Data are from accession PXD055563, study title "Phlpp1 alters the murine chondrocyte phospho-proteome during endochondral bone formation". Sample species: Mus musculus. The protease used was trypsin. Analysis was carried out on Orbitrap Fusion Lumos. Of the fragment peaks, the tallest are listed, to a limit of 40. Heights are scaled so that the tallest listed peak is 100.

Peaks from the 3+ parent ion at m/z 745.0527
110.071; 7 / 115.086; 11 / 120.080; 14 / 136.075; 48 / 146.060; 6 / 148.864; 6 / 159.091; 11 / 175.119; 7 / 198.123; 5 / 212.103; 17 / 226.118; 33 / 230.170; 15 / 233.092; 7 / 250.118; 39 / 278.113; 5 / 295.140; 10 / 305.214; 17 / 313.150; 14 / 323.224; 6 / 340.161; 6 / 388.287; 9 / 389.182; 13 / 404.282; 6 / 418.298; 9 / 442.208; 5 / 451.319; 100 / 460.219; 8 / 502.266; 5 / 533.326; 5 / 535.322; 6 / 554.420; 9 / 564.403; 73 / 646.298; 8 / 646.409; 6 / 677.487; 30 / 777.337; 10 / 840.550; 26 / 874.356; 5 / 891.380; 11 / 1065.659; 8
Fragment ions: {"451.319": "y1 +K(tmtpro)", "564.403": "y2 +I", "677.487": "y3 +L", "840.550": "y4 +Y", "1065.659": "y6 +PQ", "278.113": "b2 +NY", "250.118": "a2", "198.123": "int(PQ-CO)", "212.103": "int(PN)", "226.118": "int(PQ)", "295.140": "int(PNT-H2O)", "313.150": "int(PNT)", "340.161": "int(NPQ)", "389.182": "int(PQY)", "460.219": "int(PNTF)", "502.266": "int(PQYL)", "646.298": "int(PNTFW)", "777.337": "int(PNTFWM)", "120.080": "imm. F", "136.075": "imm. Y", "159.091": "imm. W", "305.214": "whole tag"}
Peptide: NYPNTFWMNPQYLIK(tmtpro)
Est. probability: 90%
Calculated monoisotopic mass: 2232.1362 Da; Precursor mass error: +0.0 ppm; Share of listed intensity explained: 78%; Residues the ladder does not order: N1-Y2, P3-N9, P10-Q11